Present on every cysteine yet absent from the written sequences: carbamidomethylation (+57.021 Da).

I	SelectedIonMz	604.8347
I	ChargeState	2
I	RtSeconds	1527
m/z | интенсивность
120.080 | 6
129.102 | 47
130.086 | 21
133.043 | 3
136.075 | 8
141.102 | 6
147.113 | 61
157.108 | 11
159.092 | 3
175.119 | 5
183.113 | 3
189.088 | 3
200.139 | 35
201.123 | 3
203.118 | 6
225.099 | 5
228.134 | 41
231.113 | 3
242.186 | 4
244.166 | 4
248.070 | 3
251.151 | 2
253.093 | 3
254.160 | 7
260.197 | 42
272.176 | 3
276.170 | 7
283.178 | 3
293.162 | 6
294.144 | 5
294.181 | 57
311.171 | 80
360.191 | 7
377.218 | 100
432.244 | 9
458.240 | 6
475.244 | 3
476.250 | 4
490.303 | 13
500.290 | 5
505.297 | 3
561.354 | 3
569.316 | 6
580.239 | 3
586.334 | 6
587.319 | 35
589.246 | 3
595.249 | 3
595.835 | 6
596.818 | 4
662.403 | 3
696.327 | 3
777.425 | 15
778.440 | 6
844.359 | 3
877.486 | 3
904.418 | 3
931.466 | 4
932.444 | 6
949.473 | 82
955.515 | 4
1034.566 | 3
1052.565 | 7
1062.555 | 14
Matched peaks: y1 +K = 147.11, y2 +I = 260.20, y4 +GD = 432.24, y9 = 955.52, y10 +P = 1052.57, b2 +RP = 254.16, b5 +PPL = 561.35, b6 +T = 662.40, b7 +D = 777.43, b9 +GD = 949.47, b9++ = 475.24, b10 +I = 1062.56, y1-H2O = 129.10, y1-NH3 = 130.09, y2-H2O = 242.19, y10-H2O = 1034.57, b5-H2O++ = 272.18, b9-H2O = 931.47, b9-NH3 = 932.44, precursor-H2O++ = 595.84
Peptide: RPPPLTDGDIK (prob. 0.99)
Calculated monoisotopic mass: 1207.6561 Da
Error: -1.0 ppm
Explained intensity: 39%
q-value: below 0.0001

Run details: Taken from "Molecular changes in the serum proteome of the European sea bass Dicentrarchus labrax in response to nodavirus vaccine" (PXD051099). Organism(s): Dicentrarchus labrax. Sample details: material: blood serum. Cleaved with trypsin. Acquisition was done on Orbitrap Exploris 480.